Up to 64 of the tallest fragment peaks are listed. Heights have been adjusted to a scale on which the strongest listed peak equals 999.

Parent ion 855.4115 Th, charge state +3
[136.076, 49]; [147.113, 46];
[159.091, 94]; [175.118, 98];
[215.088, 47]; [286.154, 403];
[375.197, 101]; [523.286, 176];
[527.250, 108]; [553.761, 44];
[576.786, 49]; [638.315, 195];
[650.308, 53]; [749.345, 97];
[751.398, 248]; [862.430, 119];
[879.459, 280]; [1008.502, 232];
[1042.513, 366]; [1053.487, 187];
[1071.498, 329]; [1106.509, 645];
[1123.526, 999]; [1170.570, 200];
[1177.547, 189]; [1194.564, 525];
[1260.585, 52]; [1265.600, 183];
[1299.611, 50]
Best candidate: GM(+15.99)WGPRPTATVEAAN(+0.98)EQLDNYVK
Confidence: 95%
PTMs: oxidation on M2 and deamidation on N15
Chemical formula: C111H170N30O38S
Theoretical neutral mass: 2563.2013 Da
Mass error: +4.4 ppm
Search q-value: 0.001
Peak annotations:
y1	147.113
y4	523.286
y5	638.315
y6	751.398
y7	879.459
y8	1008.502
y9	1123.526
y10	1194.564
y11	1265.600
b10	1071.498
b11	1170.570
b12	1299.611
b12^2	650.308
y7-NH3	862.430
y9-NH3	1106.509
y9-NH3^2	553.761
y10-NH3	1177.547
b10-H2O	1053.487
b10-H2O^2	527.250
b11-H2O^2	576.786
immonium Y	136.076
immonium W	159.091

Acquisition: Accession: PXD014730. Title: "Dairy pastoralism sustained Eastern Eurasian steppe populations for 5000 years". Experimental condition: organism: Homo sapiens (ancient); material: dental calculus; extract: demineralized, SP3 protein extraction. Proteins were subjected to digestion with trypsin. What were the spectra measured on? Q Exactive.